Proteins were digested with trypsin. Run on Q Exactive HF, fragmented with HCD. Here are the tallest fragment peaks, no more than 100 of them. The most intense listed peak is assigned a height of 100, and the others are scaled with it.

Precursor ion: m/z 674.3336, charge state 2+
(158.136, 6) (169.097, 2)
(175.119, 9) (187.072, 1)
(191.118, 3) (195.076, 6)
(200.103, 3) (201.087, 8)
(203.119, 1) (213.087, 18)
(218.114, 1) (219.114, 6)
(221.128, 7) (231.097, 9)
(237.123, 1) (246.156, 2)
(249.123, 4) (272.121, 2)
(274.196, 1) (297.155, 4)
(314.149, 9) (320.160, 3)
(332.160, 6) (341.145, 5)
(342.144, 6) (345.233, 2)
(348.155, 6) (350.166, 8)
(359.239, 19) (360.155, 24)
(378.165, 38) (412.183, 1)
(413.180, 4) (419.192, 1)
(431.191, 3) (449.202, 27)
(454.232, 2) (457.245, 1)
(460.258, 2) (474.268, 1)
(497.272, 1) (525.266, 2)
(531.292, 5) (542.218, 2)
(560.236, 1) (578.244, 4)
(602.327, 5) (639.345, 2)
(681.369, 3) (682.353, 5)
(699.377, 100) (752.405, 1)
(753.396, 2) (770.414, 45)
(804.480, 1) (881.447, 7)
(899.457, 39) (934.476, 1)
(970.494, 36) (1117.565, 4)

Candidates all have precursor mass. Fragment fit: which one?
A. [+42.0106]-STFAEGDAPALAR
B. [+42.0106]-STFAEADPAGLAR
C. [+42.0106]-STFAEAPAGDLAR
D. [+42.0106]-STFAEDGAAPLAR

Option C, [+42.0106]-STFAEAPAGDLAR.

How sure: 99%
Assigned peaks: 169.097 is int AP, 175.119 is y1, 191.118 is int FA-CO, 201.087 is int AE, 213.087 is b2-H2O, 219.114 is int FA, 221.128 is int TF-CO, 231.097 is b2, 246.156 is y2, 249.123 is int TF, 297.155 is int APAG, 320.160 is int TFA, 341.145 is int PAGD, 348.155 is int FAE, 359.239 is y3, 360.155 is b3-H2O, 378.165 is b3, 419.192 is int FAEA, 431.191 is b4-H2O, 449.202 is b4, 454.232 is int PAGDL, 457.245 is y4-NH3, 474.268 is y4, 525.266 is int PAGDLA, 531.292 is y5, 560.236 is b5-H2O, 578.244 is b5, 602.327 is y6, 681.369 is y7-H2O, 682.353 is y7-NH3, 699.377 is y7, 752.405 is y8-H2O, 770.414 is y8, 881.447 is y9-H2O, 899.457 is y9, 970.494 is y10, 1117.565 is y11